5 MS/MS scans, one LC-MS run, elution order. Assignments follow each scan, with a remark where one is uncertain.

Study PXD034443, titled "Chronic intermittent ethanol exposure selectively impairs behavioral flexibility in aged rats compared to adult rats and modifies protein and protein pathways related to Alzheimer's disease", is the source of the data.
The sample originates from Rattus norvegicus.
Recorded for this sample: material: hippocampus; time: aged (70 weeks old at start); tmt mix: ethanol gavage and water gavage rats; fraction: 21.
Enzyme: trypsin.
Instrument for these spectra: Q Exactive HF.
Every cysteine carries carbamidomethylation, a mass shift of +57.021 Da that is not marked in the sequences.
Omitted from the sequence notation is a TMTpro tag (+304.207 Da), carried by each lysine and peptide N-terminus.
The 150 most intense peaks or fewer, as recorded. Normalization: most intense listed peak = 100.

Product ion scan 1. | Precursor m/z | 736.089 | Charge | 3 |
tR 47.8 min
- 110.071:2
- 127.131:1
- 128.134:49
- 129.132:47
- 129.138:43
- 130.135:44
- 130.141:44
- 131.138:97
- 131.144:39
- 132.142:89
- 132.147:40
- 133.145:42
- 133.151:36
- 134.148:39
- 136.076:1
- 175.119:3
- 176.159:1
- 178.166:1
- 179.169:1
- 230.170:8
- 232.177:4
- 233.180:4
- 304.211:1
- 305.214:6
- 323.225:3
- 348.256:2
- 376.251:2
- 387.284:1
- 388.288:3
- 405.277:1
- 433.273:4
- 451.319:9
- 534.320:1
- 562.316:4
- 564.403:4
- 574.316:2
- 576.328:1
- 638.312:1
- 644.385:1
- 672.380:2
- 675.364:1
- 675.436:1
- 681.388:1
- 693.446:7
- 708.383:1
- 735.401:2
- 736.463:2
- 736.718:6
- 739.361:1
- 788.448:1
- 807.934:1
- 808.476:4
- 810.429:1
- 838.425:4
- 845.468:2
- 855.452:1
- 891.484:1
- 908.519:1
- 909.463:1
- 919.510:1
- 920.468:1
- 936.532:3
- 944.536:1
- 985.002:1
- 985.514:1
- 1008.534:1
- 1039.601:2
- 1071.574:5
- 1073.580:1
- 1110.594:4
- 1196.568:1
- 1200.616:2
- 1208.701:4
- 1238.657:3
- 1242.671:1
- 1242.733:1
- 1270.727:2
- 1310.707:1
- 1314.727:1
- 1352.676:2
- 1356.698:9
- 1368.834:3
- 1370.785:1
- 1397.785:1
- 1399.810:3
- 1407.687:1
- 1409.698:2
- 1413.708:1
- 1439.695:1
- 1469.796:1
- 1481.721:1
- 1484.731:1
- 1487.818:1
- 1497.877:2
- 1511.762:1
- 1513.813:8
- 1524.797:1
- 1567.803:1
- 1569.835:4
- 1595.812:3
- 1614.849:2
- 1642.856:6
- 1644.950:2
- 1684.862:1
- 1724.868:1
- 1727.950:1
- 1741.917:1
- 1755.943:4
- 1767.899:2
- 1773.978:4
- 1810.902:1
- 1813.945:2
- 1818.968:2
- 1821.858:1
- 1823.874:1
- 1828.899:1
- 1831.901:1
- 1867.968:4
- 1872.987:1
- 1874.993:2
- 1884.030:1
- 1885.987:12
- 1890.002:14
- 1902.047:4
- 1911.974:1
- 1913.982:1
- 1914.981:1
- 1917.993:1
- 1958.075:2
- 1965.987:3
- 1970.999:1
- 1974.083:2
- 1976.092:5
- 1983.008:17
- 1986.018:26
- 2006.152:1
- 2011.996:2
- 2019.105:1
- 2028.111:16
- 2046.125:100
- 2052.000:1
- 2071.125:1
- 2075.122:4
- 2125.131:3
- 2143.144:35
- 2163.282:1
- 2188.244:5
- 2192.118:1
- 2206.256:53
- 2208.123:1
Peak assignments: 451.319 y1+ +K, 564.403 y2+ +L, 693.446 y3+ +E, 808.476 y4+ +D, 936.532 y5+ +Q, 1368.834 y6+ +K, 1497.877 y7+ +E, 1644.950 y8+ +F, 1773.978 y9+ +E, 433.273 b1+ +Q, 562.316 b2+ +E, 838.425 b4+ +FE, 1270.727 b5+ +K, 1513.813 b7+ +QD, 1642.856 b8+ +E, 1755.943 b9+ +L, 675.436 y3-H2O+, 919.510 y5-NH3+, 405.277 a1+, 534.320 a2+, 681.388 a3+, 810.429 a4+, 1242.733 a5+, 1727.950 a9+, 2206.256 precursor+, 305.214 intact tag, 127.131 reporter ion, 128.134 reporter ion, 129.132 reporter ion, 129.138 reporter ion, 130.135 reporter ion, 130.141 reporter ion, 131.138 reporter ion, 131.144 reporter ion, 132.142 reporter ion, 132.147 reporter ion, 133.145 reporter ion, 133.151 reporter ion, 134.148 reporter ion
Proposed sequence: QEFEKQDELK, highly likely
Formula: C80[13C]21H163N17[15N]6O30 | Bond coverage: 9 of 9 | Protein match: Cullin-associated NEDD8-dissociated protein 1 (Cand1, P97536) | Order not fixed by the main ion series: none
Apparently also in the isolation window: AM(ox)DTLGVEYGDKER (3+), giving 175.119 y1+, 638.312 b3+, 736.463 y3+, 739.361 b4+, 909.463 b6+, 1008.534 b7+, 1071.574 y6+, 1200.616 y7+, 1469.796 y10+

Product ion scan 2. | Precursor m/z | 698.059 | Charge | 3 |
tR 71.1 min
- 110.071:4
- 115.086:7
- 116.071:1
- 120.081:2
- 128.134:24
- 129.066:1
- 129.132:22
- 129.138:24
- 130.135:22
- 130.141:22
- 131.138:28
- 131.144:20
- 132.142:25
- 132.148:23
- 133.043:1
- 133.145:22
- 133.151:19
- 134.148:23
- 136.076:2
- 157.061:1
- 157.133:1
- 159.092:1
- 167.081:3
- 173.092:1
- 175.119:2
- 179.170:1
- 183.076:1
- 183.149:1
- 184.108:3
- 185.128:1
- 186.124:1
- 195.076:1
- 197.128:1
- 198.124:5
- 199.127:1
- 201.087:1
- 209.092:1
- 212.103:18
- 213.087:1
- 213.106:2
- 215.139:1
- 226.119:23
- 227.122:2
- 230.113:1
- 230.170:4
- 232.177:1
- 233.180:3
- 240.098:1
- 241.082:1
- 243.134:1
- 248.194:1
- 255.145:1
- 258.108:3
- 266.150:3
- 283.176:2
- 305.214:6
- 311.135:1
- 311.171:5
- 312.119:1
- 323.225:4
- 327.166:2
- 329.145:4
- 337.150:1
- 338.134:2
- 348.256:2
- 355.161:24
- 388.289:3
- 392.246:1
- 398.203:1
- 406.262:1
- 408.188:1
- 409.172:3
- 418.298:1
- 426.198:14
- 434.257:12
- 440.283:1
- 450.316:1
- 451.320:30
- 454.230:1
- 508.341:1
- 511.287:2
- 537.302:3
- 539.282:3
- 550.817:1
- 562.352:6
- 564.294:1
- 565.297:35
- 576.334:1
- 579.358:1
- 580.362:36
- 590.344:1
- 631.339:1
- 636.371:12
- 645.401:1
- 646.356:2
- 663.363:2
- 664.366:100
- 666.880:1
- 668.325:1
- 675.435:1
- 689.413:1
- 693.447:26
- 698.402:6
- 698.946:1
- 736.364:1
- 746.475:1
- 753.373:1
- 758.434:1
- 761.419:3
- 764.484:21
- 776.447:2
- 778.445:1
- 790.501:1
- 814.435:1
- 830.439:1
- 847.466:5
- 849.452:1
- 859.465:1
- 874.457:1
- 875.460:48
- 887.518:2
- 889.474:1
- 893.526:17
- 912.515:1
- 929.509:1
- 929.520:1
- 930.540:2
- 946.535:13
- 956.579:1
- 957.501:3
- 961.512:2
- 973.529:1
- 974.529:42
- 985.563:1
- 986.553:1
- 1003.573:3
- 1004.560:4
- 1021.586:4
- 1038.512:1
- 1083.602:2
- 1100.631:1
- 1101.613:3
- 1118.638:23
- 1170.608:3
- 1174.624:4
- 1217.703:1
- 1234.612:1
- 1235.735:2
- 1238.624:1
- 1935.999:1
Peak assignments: 451.320 y1+ +K, 580.362 y2+ +E, 693.447 y3+ +L, 764.484 y4+ +A, 893.526 y5+ +E, 1021.586 y6+ +Q, 1118.638 y7+ +P, 1217.703 y8+ +V, 434.257 b1+ +E, 565.297 b2+ +M, 664.366 b3+ +V, 761.419 b4+ +P, 875.460 b5+ +N, 974.529 b6+ +V, 562.352 y2-H2O+, 675.435 y3-H2O+, 746.475 y4-H2O+, 1003.573 y6-H2O+, 1004.560 y6-NH3+, 1100.631 y7-H2O+, 1101.613 y7-NH3+, 550.817 y7-H2O++, 646.356 b3-H2O+, 957.501 b6-NH3+, 406.262 a1+, 537.302 a2+, 636.371 a3+, 847.466 a5+, 946.535 a6+, 157.133 int. AL-CO, 173.092 int. EA-CO, 183.076 int. EA-H2O, 184.108 int. PN-CO, 185.128 int. AL, 197.128 int. VP, 198.124 int. PQ-CO, 201.087 int. EA, 212.103 int. PN, 215.139 int. LE-CO, 226.119 int. PQ, 230.113 int. QE-CO, 240.098 int. QE-H2O, 243.134 int. LE, 258.108 int. QE, 311.135 int. QEA-H2O, 311.171 int. VPN, 329.145 int. QEA, 337.150 int. PQE-H2O, 355.161 int. PQE, 426.198 int. PQEA, 454.230 int. VPQE, 539.282 int. PQEAL, 668.325 int. PQEALE, 305.214 intact tag, 128.134 reporter ion, 129.132 reporter ion, 129.138 reporter ion, 130.135 reporter ion, 130.141 reporter ion, 131.138 reporter ion, 131.144 reporter ion, 132.142 reporter ion, 132.148 reporter ion, 133.145 reporter ion, 133.151 reporter ion, 134.148 reporter ion, 199.127 int. PQ-CO isotope, 213.106 int. PN isotope, 227.122 int. PQ isotope
Proposed sequence: EMVPNVPQEALEK, almost certain
Formula: C80[13C]14H156N18[15N]4O28S | Bond coverage: 12 of 12 | Order not fixed by the main ion series: none

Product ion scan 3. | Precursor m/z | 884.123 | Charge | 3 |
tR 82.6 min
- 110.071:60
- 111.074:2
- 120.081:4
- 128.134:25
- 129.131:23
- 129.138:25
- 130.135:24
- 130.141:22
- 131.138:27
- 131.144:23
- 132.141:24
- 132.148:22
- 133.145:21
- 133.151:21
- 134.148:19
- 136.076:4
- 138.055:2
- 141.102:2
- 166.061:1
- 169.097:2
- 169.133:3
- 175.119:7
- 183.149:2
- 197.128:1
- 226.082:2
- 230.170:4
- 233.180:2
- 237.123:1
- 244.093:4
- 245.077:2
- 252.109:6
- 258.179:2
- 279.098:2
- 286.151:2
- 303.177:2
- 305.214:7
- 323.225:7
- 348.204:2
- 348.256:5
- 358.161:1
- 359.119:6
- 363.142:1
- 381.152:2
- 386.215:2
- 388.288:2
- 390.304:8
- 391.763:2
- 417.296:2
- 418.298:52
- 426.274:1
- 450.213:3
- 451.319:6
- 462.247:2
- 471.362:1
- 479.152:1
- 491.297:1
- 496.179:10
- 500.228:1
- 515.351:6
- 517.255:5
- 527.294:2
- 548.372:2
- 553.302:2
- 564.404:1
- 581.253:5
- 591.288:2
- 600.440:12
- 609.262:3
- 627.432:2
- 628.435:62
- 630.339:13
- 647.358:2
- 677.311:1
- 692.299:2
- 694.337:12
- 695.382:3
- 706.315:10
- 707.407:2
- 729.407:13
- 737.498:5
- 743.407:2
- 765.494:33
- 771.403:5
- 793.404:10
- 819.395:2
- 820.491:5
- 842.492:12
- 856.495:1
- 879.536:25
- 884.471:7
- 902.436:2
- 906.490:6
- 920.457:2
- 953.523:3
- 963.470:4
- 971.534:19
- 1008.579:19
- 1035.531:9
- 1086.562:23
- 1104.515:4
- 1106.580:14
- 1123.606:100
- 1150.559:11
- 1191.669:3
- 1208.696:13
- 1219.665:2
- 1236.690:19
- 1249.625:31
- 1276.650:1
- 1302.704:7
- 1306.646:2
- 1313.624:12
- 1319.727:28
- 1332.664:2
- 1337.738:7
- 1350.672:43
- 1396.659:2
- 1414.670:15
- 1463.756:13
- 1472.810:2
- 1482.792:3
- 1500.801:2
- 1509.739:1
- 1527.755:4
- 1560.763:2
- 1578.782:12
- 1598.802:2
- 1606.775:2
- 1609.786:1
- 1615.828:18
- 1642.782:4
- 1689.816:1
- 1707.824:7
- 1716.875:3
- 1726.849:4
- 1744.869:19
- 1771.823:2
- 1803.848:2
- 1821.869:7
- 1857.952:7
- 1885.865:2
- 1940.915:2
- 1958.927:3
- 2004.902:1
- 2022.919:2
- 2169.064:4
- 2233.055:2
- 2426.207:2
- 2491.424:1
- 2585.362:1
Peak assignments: 175.119 y1+ +R, 303.177 y2+ +Q, 450.213 y3+ +M(ox), 581.253 y4+ +M, 694.337 y5+ +L, 793.404 y6+ +V, 906.490 y7+ +L, 1035.531 y8+ +E, 1150.559 y9+ +D, 1313.624 y10+ +Y, 1414.670 y11+ +T, 1527.755 y12+ +I, 1642.782 y13+ +D, 1771.823 y14+ +E, 1885.865 y15+ +N, 2022.919 y16+ +H, 2233.055 y18+ +PI, 418.298 b1+ +I, 515.351 b2+ +P, 628.435 b3+ +I, 765.494 b4+ +H, 879.536 b5+ +N, 1008.579 b6+ +E, 1123.606 b7+ +D, 1236.690 b8+ +I, 1337.738 b9+ +T, 1500.801 b10+ +Y, 1615.828 b11+ +D, 1744.869 b12+ +E, 1857.952 b13+ +L, 286.151 y2-NH3+, 386.215 y3-CH4SO+, 517.255 y4-CH4SO+, 630.339 y5-CH4SO+, 677.311 y5-NH3+, 729.407 y6-CH4SO+, 842.492 y7-CH4SO+, 971.534 y8-CH4SO+, 1086.562 y9-CH4SO+, 1249.625 y10-CH4SO+, 1350.672 y11-CH4SO+, 1396.659 y11-H2O+, 1463.756 y12-CH4SO+, 1509.739 y12-H2O+, 1578.782 y13-CH4SO+, 1707.824 y14-CH4SO+, 1821.869 y15-CH4SO+, 1958.927 y16-CH4SO+, 2004.902 y16-H2O+, 2169.064 y18-CH4SO+, 1106.580 b7-NH3+, 553.302 b7-H2O++, 1219.665 b8-NH3+, 1319.727 b9-H2O+, 1482.792 b10-H2O+, 1598.802 b11-NH3+, 1726.849 b12-H2O+, 390.304 a1+, 600.440 a3+, 737.498 a4+, 1208.696 a8+, 1472.810 a10+, 1716.875 a12+, 226.082 int. NE-H2O, 244.093 int. NE, 245.077 int. ED, 252.109 int. HN, 279.098 int. YD, 348.204 int. PIH, 358.161 int. EDI, 359.119 int. NED, 363.142 int. HNE-H2O, 381.152 int. HNE, 462.247 int. PIHN, 496.179 int. HNED, 591.288 int. PIHNE, 706.315 int. PIHNED, 110.071 immonium H, 136.076 immonium Y, 305.214 intact tag, 128.134 reporter ion, 129.131 reporter ion, 129.138 reporter ion, 130.135 reporter ion, 130.141 reporter ion, 131.138 reporter ion, 131.144 reporter ion, 132.141 reporter ion, 132.148 reporter ion, 133.145 reporter ion, 133.151 reporter ion, 134.148 reporter ion, 111.074 immonium H isotope
Proposed sequence: IPIHNEDITYDELVLMM(ox)QR, highly likely
Formula: C110[13C]7H189N27[15N]2O36S2 | Bond coverage: 18 of 18 | Protein match: RCG52996, isoform CRA_a (Tfg, Q6AYR1) | Order not fixed by the main ion series: none

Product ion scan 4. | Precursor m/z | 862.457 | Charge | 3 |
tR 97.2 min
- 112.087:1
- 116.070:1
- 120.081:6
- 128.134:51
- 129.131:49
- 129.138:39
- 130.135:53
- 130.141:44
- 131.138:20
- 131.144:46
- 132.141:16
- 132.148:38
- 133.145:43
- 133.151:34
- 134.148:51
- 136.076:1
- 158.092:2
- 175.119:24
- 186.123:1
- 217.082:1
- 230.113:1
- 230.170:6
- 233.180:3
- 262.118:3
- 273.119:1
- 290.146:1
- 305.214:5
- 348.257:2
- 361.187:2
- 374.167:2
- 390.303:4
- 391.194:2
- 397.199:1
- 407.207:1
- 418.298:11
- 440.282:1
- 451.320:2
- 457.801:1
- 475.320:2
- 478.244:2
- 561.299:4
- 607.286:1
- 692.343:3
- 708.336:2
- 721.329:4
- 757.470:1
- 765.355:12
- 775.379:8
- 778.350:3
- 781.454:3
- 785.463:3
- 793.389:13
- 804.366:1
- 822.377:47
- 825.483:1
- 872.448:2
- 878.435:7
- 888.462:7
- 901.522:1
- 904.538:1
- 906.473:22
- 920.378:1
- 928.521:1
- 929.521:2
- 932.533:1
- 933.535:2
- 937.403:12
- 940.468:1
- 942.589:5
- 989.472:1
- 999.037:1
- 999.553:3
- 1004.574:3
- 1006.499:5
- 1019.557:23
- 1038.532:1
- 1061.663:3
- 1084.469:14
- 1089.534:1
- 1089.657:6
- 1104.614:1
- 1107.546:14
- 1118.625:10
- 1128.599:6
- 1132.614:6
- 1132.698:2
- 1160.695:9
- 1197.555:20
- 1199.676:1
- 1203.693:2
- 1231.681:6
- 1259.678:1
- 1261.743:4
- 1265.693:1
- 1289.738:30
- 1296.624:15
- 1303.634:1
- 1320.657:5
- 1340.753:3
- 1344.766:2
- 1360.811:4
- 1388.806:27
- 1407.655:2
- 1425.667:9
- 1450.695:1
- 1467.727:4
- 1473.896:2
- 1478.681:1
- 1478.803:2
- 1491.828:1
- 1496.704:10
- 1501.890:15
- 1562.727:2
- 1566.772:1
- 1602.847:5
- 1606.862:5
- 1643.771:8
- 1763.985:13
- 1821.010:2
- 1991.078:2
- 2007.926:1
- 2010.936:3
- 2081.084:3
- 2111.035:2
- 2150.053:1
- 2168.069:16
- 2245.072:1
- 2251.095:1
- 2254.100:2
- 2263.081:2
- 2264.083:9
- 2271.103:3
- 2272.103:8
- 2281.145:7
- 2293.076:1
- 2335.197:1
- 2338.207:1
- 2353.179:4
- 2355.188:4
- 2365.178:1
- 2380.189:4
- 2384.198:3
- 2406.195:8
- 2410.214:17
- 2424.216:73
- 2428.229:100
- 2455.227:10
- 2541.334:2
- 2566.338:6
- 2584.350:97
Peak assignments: 175.119 y1+ +R, 407.207 y3+ +TM, 478.244 y4+ +A, 607.286 y5+ +E, 708.336 y6+ +T, 765.355 y7+ +G, 878.435 y8+ +L, 1006.499 y9+ +Q, 1107.546 y10+ +T, 1320.657 y12+ +NV, 1467.727 y13+ +F, 692.343 b3+ +EEE, 793.389 b4+ +T, 906.473 b5+ +I, 1019.557 b6+ +L, 1118.625 b7+ +V, 1265.693 b8+ +F, 1478.803 b10+ +NV, 1821.010 b13+ +TQL, 158.092 y1-NH3+, 989.472 y9-NH3+, 1089.534 y10-H2O+, 1303.634 y12-NH3+, 1450.695 y13-NH3+, 775.379 b4-H2O+, 888.462 b5-H2O+, 112.087 immonium R-NH3, 120.081 immonium F, 305.214 intact tag, 128.134 reporter ion, 129.131 reporter ion, 129.138 reporter ion, 130.135 reporter ion, 130.141 reporter ion, 131.138 reporter ion, 131.144 reporter ion, 132.141 reporter ion, 132.148 reporter ion, 133.145 reporter ion, 133.151 reporter ion, 134.148 reporter ion
Proposed sequence: EEETILVFNVTQLGTEATMR, almost certain
Formula: C106[13C]7H186N26[15N]2O38S | Bond coverage: 15 of 19 | Protein match: Vacuolar protein sorting 13 homolog C (Vps13c, A0A8I5ZMR7) | Order not fixed by the main ion series: E1-E3, N9-V10, T18-M19

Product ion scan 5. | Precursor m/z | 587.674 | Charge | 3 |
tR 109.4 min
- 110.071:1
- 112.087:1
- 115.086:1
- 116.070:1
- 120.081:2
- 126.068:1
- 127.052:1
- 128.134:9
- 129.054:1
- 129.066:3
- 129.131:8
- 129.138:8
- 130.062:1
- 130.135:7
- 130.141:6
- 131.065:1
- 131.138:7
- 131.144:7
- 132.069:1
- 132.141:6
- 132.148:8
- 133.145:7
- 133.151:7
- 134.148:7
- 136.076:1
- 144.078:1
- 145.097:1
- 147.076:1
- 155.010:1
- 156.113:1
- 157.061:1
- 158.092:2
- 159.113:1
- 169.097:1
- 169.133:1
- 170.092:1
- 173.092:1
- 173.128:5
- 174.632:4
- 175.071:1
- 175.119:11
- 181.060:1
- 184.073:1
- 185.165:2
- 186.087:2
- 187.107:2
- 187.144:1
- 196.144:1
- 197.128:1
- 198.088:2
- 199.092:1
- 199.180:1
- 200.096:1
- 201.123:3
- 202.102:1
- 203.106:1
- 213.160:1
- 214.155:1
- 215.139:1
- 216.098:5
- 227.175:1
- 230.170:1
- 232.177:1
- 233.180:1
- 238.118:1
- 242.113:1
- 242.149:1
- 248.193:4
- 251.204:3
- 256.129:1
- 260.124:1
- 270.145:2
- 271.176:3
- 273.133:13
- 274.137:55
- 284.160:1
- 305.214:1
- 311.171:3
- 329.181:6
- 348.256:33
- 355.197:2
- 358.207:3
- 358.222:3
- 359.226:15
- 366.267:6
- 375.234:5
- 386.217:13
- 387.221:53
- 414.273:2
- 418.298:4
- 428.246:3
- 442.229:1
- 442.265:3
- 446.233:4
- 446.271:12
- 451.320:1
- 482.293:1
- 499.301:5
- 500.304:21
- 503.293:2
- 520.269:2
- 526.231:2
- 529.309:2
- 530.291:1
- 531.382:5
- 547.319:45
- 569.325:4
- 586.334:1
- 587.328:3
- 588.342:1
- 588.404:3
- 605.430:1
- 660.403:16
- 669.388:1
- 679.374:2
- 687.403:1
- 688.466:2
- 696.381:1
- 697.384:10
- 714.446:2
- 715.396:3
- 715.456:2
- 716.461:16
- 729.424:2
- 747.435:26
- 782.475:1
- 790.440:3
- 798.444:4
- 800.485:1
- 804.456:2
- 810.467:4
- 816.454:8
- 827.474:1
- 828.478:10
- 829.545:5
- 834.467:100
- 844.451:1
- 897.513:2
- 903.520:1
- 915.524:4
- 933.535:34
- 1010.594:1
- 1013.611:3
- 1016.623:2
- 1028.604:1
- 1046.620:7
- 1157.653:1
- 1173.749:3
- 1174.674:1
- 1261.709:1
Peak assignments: 175.119 y1+ +R, 375.234 y3+ +SI, 715.396 y7+, 358.207 y7++, 828.478 y8+ +L, 1157.653 y11+ +SEL, 933.535 b6+, 1046.620 b7+ +L, 158.092 y1-NH3+, 271.176 y2-NH3+, 697.384 y7-H2O+, 810.467 y8-H2O+, 915.524 b6-H2O+, 1028.604 b7-H2O+, 112.087 immonium R-NH3, 305.214 intact tag, 128.134 reporter ion, 129.131 reporter ion, 129.138 reporter ion, 130.135 reporter ion, 130.141 reporter ion, 131.138 reporter ion, 131.144 reporter ion, 132.141 reporter ion, 132.148 reporter ion, 133.145 reporter ion, 133.151 reporter ion, 134.148 reporter ion
Proposed sequence: GEISELLVGSPSIR, more likely than not
Apparently also in the isolation window: LIGQIVSSITASLR (3+), giving 446.271 y4+, 531.382 b2+, 547.319 y5+, 588.404 b3+, 660.403 y6+, 716.461 b4+, 747.435 y7+, 829.545 b5+, 834.467 y8+, 1174.674 y11+